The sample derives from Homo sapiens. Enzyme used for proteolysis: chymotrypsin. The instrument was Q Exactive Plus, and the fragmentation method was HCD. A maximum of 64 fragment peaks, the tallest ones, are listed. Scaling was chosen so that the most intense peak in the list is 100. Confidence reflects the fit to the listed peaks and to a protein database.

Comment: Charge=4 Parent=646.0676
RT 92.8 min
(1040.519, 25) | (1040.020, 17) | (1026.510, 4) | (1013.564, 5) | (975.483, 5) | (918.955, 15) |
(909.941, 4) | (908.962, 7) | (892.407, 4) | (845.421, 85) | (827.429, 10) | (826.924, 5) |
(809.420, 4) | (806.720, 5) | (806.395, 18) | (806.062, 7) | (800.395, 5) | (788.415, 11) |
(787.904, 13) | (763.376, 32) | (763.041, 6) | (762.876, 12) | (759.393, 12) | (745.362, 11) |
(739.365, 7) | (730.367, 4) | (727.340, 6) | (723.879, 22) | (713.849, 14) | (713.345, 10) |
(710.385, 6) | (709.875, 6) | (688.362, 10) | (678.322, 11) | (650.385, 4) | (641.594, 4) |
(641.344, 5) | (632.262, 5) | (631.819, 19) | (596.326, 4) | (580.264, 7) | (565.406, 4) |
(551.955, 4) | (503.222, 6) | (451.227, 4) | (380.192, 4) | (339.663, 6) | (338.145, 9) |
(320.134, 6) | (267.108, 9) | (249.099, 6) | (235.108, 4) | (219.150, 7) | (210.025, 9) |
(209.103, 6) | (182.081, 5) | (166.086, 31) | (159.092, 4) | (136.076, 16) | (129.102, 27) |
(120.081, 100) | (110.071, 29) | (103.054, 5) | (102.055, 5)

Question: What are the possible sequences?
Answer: FVTREVMQRDIAAGDFIEHAEF
P(correct): 99%

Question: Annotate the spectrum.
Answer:
mz,ion
102.055,immonium E
110.071,immonium H
120.081,immonium F
166.086,y1
209.103,int(HA)
219.150,a2
249.099,int(EH-H2O)
267.108,int(EH)
320.134,int(EHA-H2O)
338.145,int(EHA)
380.192,int(IEH)
451.227,int(IEHA)
503.222,y4
631.819,b10(2+)
632.262,y5
688.362,b11(2+)
723.879,b12(2+)
727.340,y6-H2O
739.365,b19(3+)
745.362,y6
759.393,b13(2+)
763.041,b20(3+)
787.904,b14(2+)
806.062,b21(3+)
806.395,b21(3+) isotope
845.421,b15(2+)
892.407,y7
909.941,b16-H2O(2+)
918.955,b16(2+)
975.483,b17(2+)
1040.020,b18(2+)
1040.519,b18(2+) isotope

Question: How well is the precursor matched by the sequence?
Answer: The mass error is -0.7 ppm, as the calculated m/z is 646.0681.

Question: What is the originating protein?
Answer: Guanylate kinase (GUK1, Q16774), residues 55 to 76.

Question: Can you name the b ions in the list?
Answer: b10, b11, b12, b13, b14, b15, b16, b17, b18, b19, b20 and b21.

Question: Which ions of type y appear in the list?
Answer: y1, y4, y5, y6 and y7.